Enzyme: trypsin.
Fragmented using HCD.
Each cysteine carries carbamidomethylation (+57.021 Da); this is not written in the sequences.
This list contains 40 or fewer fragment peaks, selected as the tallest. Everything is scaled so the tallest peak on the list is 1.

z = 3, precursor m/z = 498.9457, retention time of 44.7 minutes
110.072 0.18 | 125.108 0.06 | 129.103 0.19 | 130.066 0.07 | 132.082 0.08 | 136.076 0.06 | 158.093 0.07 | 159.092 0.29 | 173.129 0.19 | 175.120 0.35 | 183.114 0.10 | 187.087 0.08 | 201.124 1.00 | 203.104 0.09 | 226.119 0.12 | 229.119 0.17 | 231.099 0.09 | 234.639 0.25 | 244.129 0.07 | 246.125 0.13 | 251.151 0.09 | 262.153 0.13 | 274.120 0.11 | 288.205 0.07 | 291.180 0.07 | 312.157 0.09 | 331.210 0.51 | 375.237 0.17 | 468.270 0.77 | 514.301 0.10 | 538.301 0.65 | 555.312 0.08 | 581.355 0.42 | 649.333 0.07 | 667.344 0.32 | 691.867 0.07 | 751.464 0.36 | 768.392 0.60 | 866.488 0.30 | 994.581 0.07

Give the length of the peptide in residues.
Number of residues: 13.

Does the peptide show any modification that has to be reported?
No.

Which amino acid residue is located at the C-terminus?
R, arginine.

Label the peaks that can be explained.
y1 +R: 175.120
y3 +GV: 331.210
y4 +H: 468.270
y4^2: 234.639
y5 +L: 581.355
y5^2: 291.180
y7 +GI: 751.464
y8 +D: 866.488
y9 +K: 994.581
b2 +LS: 201.124
y1-NH3: 158.093
b2-H2O: 183.114
a2: 173.129
int. KD: 244.129
int. SW-CO: 246.125
int. LH: 251.151
int. SW: 274.120
H immonium: 110.072
W immonium: 159.092

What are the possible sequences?
* LSWNKDGILHGVR (0.99)

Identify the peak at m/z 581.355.
m/z 581.355, ion y5, the last 5 residues (LHGVR), charge 1+.